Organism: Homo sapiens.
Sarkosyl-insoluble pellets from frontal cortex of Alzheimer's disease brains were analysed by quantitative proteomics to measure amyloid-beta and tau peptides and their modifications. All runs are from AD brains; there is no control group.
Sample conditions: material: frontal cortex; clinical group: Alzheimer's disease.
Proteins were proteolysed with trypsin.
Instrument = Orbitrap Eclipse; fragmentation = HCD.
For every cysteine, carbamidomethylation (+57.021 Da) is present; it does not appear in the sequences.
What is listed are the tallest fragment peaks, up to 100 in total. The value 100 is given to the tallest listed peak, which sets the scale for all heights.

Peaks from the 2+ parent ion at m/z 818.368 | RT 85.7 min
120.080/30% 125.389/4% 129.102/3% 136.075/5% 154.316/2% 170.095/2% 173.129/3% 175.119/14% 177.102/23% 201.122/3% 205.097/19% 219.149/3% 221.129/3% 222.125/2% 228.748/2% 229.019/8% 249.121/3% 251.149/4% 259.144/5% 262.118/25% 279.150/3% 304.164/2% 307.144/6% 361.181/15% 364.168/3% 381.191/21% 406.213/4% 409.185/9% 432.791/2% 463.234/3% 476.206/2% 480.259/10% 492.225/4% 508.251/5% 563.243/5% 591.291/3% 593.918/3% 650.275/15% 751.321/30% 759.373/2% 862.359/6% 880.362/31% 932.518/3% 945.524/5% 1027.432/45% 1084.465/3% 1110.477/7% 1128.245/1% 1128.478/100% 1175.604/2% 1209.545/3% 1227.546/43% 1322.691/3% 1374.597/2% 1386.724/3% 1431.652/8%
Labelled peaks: 175.12 = y1 +R, 361.18 = y3 +AD, 476.21 = y4 +D, 563.24 = y5 +S, 650.28 = y6 +S, 751.32 = y7 +T, 880.36 = y8 +E, 1027.43 = y9 +F, 1128.48 = y10 +T, 1227.55 = y11 +V, 1374.60 = y12 +F, 1431.65 = y13 +G, 205.10 = b2 +GF, 262.12 = b3 +G, 409.19 = b4 +F, 508.25 = b5 +V, 862.36 = y8-H2O, 1110.48 = y10-H2O, 1209.55 = y11-H2O, 591.29 = b6-H2O, 177.10 = a2, 381.19 = a4, 480.26 = a5, 173.13 = int. VT-CO, 201.12 = int. VT, 221.13 = int. TF-CO, 249.12 = int. TF, 304.16 = int. GFV, 120.08 = imm. F
First choice: GFGFVTFETSSDADR [high]
Modified residues: none
Chemical formula: C72H102N18O26
Monoisotopic mass: 1634.7213 Da
Bond coverage: 12 of 14
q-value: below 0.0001
Source protein: RNA binding protein fox-1 homolog 3 (RBFOX3, A6NFN3)